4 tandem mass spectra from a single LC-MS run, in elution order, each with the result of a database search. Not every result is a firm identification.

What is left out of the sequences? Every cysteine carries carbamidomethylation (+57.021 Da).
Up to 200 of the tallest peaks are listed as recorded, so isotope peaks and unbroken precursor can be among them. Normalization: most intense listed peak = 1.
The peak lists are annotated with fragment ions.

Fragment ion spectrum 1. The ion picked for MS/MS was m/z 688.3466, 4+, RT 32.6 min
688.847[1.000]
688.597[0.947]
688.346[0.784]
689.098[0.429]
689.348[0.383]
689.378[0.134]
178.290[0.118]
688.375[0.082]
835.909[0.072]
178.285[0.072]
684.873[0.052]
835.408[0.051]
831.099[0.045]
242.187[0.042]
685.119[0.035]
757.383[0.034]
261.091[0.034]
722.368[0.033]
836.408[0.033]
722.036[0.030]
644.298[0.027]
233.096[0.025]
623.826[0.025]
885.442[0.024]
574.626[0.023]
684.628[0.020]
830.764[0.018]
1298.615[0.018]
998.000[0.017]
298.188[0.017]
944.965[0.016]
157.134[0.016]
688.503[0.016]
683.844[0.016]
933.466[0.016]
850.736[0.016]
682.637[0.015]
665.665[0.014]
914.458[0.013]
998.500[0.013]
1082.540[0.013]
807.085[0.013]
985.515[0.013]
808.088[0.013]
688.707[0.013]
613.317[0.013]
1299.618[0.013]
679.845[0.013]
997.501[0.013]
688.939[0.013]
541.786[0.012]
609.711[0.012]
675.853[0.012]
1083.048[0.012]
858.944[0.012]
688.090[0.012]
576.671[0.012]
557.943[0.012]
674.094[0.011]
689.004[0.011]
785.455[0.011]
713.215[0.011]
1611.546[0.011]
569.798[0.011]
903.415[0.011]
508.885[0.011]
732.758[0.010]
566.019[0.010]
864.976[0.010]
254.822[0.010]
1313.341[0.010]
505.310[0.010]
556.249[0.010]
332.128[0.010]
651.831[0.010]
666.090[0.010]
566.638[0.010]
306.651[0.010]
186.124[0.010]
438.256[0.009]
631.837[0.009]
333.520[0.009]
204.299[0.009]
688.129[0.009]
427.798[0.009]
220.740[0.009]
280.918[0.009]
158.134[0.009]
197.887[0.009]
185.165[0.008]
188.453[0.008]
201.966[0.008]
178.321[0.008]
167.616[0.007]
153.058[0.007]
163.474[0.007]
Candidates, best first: unknown

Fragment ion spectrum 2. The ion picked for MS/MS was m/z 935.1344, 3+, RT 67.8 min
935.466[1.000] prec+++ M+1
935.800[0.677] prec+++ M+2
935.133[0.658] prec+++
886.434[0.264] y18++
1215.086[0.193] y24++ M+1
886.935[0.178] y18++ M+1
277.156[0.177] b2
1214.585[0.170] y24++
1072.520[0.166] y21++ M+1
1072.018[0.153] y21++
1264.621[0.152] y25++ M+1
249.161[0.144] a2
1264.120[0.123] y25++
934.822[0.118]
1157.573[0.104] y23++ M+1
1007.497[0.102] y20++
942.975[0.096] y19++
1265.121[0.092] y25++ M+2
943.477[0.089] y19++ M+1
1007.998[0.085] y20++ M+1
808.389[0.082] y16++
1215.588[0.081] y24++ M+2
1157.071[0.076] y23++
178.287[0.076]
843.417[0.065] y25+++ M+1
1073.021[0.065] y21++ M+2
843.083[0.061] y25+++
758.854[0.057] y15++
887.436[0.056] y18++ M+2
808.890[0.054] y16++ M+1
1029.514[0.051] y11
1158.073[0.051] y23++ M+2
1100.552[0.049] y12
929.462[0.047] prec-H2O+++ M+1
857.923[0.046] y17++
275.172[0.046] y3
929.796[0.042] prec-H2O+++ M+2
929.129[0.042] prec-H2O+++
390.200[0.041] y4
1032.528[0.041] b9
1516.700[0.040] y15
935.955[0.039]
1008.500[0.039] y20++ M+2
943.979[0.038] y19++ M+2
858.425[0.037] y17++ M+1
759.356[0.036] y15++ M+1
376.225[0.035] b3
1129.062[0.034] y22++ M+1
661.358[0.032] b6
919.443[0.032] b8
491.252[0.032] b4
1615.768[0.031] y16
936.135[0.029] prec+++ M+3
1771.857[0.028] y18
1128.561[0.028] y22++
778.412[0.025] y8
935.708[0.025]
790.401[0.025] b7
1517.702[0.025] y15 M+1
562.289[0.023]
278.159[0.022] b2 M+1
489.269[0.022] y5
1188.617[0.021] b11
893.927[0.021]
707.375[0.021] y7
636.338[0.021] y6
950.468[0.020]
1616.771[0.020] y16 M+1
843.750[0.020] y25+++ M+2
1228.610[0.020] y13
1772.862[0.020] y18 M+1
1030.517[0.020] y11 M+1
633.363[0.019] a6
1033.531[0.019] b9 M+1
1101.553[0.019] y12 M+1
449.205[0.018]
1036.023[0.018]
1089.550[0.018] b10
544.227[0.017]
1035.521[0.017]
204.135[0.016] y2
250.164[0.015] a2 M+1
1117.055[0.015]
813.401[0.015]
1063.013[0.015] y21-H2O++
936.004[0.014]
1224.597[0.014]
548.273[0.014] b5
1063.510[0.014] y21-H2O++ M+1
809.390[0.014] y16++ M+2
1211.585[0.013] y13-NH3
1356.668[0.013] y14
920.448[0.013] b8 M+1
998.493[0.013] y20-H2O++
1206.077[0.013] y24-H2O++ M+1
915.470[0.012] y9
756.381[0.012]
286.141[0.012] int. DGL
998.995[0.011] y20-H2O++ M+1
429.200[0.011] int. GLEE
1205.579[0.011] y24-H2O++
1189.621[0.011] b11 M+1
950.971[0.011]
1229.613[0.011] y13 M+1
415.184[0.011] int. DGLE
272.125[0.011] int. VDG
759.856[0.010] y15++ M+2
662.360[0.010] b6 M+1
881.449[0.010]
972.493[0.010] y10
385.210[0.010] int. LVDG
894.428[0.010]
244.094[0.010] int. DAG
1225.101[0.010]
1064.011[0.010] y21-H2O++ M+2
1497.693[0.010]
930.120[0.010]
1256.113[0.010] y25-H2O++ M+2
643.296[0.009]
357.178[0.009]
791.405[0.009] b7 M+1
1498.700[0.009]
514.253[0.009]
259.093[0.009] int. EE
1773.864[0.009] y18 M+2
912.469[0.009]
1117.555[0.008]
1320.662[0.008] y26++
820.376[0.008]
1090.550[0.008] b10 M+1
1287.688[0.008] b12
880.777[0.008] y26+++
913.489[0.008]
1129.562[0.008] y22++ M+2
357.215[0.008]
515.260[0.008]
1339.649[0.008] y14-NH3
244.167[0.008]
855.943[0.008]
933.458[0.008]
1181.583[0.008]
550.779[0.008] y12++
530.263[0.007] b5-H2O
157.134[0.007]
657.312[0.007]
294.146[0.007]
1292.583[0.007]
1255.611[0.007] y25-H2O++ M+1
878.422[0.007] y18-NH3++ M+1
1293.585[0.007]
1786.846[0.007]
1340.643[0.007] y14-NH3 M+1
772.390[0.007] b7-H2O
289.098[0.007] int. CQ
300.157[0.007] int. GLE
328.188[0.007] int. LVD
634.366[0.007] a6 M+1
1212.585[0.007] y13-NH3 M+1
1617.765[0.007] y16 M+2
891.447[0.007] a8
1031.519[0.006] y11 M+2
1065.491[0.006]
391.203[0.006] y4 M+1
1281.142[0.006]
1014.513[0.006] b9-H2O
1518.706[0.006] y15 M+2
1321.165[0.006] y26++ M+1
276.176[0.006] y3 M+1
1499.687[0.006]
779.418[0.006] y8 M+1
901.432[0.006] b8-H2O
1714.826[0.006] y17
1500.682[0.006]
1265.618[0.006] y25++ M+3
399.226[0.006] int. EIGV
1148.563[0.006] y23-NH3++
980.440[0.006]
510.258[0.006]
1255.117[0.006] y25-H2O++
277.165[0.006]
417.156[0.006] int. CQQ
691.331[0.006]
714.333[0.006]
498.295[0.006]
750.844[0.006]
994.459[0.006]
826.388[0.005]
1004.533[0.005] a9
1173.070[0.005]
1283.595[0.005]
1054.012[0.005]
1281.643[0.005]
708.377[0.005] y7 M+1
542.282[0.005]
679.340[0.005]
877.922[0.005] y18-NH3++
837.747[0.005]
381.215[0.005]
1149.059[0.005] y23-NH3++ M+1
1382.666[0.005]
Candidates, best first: {"YLVDGLEEIGVVCQQAGGHAAFVDAGK": "firm, 99%"}
Chemical formula: C123H191N33O40S

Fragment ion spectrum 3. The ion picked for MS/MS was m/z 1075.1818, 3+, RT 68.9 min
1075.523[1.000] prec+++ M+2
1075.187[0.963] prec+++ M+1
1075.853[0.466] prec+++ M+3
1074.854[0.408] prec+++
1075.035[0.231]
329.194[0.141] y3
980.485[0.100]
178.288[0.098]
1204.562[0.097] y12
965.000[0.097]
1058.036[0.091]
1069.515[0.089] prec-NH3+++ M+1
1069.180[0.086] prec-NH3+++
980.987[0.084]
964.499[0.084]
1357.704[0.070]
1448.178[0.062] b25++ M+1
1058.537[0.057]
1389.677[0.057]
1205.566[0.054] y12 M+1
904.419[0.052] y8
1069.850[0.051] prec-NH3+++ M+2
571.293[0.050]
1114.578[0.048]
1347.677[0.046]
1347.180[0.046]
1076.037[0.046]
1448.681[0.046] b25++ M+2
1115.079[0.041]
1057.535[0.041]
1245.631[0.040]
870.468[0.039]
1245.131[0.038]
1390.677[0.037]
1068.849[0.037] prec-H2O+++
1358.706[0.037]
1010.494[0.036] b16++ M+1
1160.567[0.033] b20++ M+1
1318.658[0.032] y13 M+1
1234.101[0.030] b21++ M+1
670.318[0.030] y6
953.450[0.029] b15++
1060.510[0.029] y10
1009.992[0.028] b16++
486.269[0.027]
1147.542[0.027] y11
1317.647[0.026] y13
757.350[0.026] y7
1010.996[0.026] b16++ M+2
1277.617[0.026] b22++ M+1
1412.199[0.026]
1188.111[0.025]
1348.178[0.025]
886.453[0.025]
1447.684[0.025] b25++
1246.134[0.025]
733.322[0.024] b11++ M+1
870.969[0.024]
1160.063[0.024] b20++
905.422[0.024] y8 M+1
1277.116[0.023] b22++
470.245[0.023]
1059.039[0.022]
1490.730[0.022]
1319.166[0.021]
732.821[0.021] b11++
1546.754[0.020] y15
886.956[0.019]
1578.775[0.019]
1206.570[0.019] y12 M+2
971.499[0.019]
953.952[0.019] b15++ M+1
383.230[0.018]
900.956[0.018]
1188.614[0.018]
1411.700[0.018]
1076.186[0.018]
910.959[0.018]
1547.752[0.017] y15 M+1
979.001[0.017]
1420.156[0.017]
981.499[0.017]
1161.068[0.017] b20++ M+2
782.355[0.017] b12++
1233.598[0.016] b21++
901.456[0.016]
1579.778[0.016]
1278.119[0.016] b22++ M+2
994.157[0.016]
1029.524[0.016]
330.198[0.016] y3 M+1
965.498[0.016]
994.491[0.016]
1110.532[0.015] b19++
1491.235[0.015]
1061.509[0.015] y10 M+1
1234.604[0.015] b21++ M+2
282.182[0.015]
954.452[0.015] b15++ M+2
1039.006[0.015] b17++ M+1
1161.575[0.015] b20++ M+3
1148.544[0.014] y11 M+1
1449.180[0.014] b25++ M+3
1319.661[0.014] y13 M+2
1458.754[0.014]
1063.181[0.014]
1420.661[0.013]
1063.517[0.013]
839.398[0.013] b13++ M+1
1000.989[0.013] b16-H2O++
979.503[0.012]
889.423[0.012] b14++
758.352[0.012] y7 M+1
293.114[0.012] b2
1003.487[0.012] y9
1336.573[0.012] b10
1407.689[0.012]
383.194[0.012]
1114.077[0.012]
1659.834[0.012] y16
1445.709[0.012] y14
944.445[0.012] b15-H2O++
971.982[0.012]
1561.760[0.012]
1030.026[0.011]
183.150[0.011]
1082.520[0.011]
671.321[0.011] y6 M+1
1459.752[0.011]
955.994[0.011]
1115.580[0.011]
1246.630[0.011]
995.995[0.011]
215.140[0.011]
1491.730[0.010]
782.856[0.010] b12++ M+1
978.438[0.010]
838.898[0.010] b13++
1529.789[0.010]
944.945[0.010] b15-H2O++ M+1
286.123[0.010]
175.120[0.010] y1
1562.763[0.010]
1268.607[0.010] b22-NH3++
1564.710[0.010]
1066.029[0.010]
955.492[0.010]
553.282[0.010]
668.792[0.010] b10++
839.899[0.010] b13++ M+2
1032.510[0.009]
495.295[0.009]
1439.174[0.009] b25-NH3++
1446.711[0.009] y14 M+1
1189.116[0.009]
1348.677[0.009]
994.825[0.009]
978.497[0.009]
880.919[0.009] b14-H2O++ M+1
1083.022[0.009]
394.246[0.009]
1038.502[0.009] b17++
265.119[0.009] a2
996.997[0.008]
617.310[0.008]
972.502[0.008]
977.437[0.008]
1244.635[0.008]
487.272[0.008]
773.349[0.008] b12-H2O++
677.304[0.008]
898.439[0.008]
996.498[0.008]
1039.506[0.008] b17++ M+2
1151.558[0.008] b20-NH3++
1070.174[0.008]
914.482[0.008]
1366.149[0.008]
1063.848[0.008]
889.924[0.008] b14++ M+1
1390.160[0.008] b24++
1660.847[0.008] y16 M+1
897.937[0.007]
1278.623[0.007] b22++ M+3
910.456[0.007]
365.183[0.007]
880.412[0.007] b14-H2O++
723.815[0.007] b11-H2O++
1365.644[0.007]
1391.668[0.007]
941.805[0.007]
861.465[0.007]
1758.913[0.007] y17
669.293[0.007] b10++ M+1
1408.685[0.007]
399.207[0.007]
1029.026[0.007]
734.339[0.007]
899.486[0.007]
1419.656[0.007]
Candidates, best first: {"EYYEKDEELHQVLTQIGSGVFSPEDPGR picked at isotope +1": "firm, 99%"}
Chemical formula: C142H212N36O50

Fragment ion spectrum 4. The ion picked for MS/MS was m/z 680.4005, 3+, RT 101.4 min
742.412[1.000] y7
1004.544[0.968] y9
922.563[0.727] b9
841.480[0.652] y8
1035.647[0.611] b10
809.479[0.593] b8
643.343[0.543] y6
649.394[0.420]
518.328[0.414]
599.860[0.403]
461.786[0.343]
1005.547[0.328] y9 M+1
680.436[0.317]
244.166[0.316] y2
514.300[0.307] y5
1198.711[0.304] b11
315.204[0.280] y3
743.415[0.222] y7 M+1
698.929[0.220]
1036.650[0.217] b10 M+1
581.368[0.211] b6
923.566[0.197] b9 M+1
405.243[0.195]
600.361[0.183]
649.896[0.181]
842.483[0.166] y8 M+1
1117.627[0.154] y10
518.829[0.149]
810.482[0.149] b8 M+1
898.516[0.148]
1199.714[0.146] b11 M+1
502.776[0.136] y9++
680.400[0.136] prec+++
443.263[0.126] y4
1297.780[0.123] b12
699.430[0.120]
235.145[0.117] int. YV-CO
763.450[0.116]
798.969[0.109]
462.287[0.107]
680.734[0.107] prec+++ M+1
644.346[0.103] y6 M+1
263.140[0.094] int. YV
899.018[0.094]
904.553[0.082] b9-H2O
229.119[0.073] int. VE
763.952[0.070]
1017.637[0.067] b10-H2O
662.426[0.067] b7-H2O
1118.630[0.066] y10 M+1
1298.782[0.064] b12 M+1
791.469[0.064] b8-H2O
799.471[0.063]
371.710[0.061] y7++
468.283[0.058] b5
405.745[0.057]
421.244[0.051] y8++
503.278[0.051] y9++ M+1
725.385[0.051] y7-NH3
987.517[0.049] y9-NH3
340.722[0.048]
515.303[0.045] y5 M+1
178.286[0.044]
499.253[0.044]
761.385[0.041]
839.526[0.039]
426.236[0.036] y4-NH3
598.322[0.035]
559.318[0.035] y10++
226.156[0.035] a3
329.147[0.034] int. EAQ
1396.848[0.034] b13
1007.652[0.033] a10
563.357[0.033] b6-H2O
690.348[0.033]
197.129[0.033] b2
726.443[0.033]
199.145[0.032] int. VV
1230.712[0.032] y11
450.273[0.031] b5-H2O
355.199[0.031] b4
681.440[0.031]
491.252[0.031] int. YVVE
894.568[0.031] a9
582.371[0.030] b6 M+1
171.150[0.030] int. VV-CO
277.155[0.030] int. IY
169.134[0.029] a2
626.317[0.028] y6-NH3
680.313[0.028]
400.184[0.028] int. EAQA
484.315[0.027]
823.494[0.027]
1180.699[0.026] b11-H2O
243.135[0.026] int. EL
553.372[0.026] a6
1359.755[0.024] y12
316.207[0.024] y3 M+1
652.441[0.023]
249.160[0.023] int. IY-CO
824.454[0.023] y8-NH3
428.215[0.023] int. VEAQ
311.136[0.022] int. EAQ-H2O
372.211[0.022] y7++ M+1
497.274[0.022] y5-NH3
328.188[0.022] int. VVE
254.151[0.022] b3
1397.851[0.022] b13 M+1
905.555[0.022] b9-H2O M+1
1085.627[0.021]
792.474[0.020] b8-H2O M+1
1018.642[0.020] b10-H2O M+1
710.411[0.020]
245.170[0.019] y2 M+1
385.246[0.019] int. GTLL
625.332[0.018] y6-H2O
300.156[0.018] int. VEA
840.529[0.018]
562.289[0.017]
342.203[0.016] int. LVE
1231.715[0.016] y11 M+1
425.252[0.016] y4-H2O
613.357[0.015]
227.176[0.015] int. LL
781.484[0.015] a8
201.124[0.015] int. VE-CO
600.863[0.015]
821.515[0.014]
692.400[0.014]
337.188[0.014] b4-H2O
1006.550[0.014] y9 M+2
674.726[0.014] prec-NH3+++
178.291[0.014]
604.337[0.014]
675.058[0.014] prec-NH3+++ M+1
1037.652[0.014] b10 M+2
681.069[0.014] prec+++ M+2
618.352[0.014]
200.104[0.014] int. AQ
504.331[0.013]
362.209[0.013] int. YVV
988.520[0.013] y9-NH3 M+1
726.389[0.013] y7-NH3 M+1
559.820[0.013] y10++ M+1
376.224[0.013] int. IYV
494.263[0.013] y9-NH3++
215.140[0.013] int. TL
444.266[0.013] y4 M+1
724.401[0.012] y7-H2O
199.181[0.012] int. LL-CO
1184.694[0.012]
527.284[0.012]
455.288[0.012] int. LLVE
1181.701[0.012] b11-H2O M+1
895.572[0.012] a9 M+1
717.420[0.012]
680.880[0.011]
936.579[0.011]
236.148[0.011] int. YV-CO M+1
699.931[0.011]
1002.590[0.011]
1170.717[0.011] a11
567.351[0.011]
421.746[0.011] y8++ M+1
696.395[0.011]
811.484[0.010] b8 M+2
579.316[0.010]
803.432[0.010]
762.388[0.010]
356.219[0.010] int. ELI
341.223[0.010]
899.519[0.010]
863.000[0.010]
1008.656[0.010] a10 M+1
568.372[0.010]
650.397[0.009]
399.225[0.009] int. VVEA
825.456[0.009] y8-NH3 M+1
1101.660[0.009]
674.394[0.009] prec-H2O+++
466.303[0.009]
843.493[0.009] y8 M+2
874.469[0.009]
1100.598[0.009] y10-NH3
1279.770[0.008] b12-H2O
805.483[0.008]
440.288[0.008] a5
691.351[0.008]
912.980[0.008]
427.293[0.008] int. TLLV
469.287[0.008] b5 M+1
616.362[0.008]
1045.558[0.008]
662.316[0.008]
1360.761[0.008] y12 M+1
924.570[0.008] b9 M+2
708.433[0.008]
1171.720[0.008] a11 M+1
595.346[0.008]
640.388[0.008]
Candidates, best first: {"PVGTLLVELIYVVEAQAPK": "firm, 99%"}
Chemical formula: C96H159N21O27

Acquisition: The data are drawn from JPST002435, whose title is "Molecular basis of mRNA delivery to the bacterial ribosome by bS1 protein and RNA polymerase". Biological source: Escherichia coli. Experimental condition: fraction: peptide SEC fraction 7. Protease: trypsin. The spectra come from Orbitrap Fusion Lumos, and fragmentation was by HCD.